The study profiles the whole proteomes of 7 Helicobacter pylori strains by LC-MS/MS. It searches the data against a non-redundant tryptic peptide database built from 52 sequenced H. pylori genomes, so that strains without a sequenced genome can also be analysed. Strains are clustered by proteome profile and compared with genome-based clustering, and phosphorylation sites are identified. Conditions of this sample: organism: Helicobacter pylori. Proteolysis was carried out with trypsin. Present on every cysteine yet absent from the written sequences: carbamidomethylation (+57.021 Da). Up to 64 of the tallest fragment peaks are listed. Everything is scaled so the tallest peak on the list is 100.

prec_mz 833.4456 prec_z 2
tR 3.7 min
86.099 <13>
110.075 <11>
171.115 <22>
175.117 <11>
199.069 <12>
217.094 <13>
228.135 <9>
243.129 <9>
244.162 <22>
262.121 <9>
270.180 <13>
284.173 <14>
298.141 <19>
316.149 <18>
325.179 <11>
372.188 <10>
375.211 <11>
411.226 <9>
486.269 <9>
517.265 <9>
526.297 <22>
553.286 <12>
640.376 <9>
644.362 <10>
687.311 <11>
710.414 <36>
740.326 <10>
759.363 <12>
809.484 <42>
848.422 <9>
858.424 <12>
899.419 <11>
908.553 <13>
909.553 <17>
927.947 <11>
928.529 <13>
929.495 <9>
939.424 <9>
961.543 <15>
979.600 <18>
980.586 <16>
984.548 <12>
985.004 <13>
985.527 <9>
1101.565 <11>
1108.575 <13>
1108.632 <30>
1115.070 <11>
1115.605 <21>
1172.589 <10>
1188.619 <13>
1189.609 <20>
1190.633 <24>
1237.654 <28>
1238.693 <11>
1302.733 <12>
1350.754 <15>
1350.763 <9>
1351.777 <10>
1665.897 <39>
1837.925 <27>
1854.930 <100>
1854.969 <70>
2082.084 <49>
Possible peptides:
#1 ESVLEEAVVALELHK - 99%
Elemental formula: C74H124N18O25 | Explained intensity: 31% | Bond coverage: 9 of 14 | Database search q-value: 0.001 | Source protein: Probable cytosol aminopeptidase (pepA, A0AAE7DUG2) | Protein positions: 132-146 | Taxon: Helicobacter pylori | Stretches of unproven order: E1-V3, A10-L11, E12-L13, H14-K15
What each peak is:
ion	m/z
y2	284.173
y4	526.297
y6	710.414
y7	809.484
y8	908.553
y9	979.600
y10	1108.632
y11	1237.654
y12	1350.763
b3	316.149
b6	687.311
b2-H2O	199.069
b3-H2O	298.141
b4-H2O	411.226
precursor	1665.897
internal AVV	270.180
y12 isotope	1351.777